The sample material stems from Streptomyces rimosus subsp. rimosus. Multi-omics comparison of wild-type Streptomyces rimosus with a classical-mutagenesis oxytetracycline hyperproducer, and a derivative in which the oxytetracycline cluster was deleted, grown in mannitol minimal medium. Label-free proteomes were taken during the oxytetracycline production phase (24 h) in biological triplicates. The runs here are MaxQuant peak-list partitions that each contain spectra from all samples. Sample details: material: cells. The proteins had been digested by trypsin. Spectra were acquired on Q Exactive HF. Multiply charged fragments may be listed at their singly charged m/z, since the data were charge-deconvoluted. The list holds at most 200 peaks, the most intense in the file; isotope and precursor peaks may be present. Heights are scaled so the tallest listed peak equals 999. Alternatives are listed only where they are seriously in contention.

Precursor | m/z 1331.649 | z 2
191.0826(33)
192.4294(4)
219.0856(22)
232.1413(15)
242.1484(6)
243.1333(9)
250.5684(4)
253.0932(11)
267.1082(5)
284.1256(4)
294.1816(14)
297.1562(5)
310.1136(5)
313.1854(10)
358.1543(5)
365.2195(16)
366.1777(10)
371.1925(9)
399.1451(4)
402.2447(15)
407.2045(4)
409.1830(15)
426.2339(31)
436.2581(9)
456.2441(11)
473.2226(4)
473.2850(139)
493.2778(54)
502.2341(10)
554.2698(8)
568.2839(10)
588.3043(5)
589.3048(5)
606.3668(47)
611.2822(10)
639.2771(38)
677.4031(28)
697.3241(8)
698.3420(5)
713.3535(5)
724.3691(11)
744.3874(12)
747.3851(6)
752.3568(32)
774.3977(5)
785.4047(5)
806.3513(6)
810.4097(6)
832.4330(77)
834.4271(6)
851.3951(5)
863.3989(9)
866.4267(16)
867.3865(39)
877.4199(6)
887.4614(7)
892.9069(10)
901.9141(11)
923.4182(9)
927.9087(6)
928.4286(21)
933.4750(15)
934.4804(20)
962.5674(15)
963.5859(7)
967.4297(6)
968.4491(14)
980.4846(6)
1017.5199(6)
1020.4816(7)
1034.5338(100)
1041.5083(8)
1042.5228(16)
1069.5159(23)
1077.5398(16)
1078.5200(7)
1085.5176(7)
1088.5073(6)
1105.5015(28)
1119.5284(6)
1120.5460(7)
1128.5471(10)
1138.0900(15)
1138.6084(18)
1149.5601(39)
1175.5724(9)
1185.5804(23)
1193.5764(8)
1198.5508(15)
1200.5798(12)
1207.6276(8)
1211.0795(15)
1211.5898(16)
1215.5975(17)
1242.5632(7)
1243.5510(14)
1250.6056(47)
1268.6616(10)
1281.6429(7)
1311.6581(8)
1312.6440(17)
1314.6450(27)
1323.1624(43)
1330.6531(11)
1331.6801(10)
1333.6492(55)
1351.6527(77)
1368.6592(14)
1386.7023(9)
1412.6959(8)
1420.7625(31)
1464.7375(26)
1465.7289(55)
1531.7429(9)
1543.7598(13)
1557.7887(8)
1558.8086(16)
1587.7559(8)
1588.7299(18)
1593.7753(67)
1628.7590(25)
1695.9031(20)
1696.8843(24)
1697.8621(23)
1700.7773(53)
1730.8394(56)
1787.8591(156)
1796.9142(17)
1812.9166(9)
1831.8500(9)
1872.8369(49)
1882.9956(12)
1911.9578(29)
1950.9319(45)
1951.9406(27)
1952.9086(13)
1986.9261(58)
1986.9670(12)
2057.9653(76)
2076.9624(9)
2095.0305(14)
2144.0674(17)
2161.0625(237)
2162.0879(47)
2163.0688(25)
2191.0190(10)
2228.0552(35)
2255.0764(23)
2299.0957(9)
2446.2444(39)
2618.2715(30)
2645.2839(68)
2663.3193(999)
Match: LEAGMPLYGHELTTDTTPFDAGLGR
Posterior probability: 99%
Competing matches: -
Formula: C117H180N30O39S; Bonds covered: 17 of 24; Protein's organism: Streptomyces rimosus; Neutral mass: 2661.283 Da; Order not fixed by the main ion series: L1-E2, A3-G4, P6-L7, P18-D20, G22-L23, G24-R25
Annotation:
232.1413 y2+
242.1484 int. AGL
243.1333 b2+
358.1543 int. YGH
371.1925 b4+
402.2447 y4+
473.2850 y5+
502.2341 b5+
832.4330 y8+
933.4750 y9+
1034.5338 y10+
1069.5159 b10+
1149.5601 y11+
1198.5508 b11+
1250.6056 y12+
1333.6492 y13-H2O+
1351.6527 y13+
1412.6959 b13+
1464.7375 y14+
1593.7753 y15+
1628.7590 b15+
1730.8394 y16+
1787.8591 y17+
1950.9319 y18+
1951.9406 y18+ 13C
2161.0625 y20+